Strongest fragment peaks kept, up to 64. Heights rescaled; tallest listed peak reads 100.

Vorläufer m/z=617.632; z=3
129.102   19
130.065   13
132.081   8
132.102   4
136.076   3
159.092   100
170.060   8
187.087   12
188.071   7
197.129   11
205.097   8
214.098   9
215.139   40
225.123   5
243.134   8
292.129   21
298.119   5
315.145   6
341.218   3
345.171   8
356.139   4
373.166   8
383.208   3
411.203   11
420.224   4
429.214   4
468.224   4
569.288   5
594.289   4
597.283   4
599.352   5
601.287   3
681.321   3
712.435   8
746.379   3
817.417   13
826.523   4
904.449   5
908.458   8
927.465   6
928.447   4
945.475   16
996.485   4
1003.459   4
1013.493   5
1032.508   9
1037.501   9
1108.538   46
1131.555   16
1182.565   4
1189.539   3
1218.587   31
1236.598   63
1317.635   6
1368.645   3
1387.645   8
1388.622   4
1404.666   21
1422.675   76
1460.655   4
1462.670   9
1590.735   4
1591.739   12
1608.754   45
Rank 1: ELWWQAERASSSKSW (confident, 99%)
Mods: none
Elemental formula: C84H119N23O25
Calculated monoisotopic mass: 1849.8747 Da
Share of listed intensity explained: 69%
Backbone bonds with an ion: 11 of 14
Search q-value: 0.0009
From protein: T-cell surface glycoprotein CD4 (CD4, P01730)
Measured neutral mass: 1849.874 Da
Annotation: 159.092 is W immonium; 187.087 is y1-H2O; 205.097 is y1; 215.139 is a2; 225.123 is b2-H2O; 243.134 is b2; 292.129 is y2; 315.145 is internal-WQ; 345.171 is internal-WW-CO; 373.166 is internal-WW; 411.203 is b3-H2O; 420.224 is y3; 429.214 is b3; 594.289 is y5; 597.283 is b4-H2O; 681.321 is y6; 908.458 is y8; 1037.501 is y9; 1108.538 is y10; 1218.587 is y11-H2O; 1236.598 is y11; 1404.666 is y12-H2O; 1422.675 is y12; 1590.735 is y13-H2O; 1591.739 is y13-NH3; 1608.754 is y13

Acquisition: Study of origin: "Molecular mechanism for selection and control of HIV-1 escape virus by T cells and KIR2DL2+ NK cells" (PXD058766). Species listed for the study: Homo sapiens and Human immunodeficiency virus 1. The study examines how HLA-C*12:02-restricted CD8+ T cells select an HIV-1 Pol escape mutant (PolV472A) and how KIR2DL2+ NK cells recognise cells infected with it. HLA class I immunopeptidomes were profiled from CD4.221-C*12:02 cells infected with wild-type NL4-3 or the PolV472A mutant virus, each sample split into odd and even HPLC fraction pools. Recorded for this sample: strain: CD4.221-C*12:02; material: B lymphoblastoid cells; treatment: HIV-1 NL4-3 PolV472A infection; genotype: virus Pol V472A mutant; time: 3 days post infection; extract: HLA class I peptides (W6/32 immunoprecipitation); fraction: even fraction pool. These peptides were analyzed without prior protease digestion. The mass spectrometer used for acquisition was Q Exactive HF.